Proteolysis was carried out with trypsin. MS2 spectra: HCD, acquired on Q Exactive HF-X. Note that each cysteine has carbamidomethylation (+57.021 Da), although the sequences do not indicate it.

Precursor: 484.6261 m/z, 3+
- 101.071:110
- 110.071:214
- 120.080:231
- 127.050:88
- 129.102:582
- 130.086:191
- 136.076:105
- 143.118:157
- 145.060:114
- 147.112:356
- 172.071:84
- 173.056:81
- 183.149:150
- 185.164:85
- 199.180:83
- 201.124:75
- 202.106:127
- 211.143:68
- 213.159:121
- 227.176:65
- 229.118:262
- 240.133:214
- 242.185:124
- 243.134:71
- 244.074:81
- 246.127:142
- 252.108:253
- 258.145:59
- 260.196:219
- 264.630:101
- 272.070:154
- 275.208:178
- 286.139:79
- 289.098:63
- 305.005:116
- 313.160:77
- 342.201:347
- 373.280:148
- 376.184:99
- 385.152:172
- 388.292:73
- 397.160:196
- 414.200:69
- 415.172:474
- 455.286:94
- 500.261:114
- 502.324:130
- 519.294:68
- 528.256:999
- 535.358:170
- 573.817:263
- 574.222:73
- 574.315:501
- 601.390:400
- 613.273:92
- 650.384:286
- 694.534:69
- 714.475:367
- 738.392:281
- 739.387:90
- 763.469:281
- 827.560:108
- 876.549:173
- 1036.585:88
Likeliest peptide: HNYLPLIVEILK, almost certain, 99%
Mods: none
Monoisotopic mass: 1450.8548 Da
Error: +1.2 ppm
Matched intensity: 60%
Backbone bonds with an ion: 10 of 11
Precursor neutral mass: 1450.856 Da
Order not shown by the fragments: H1-N2
Peak annotations: 528.256 is b_4, 129.102 is y_1-H2O, 415.172 is b_3, 601.390 is y_5, 714.475 is y_6, 147.112 is y_1, 342.201 is internal-IVE, 738.392 is b_6, 229.118 is internal-VE, 252.108 is b_2, 260.196 is y_2, 110.071 is immonium H, 397.160 is b_3-H2O, 130.086 is y_1-NH3, 183.149 is internal-LP-CO, 373.280 is y_3, 502.324 is y_4, 242.185 is y_2-H2O, 213.159 is internal-IV, 500.261 is a_4, 827.560 is y_7, 136.076 is immonium Y, 264.630 is b_4²⁺, 455.286 is internal-LIVE, 185.164 is internal-IV-CO, 199.180 is internal-LI-CO, 313.160 is b_5²⁺, 201.124 is internal-VE-CO, 243.134 is internal-EI, 211.143 is internal-LP, 227.176 is internal-LI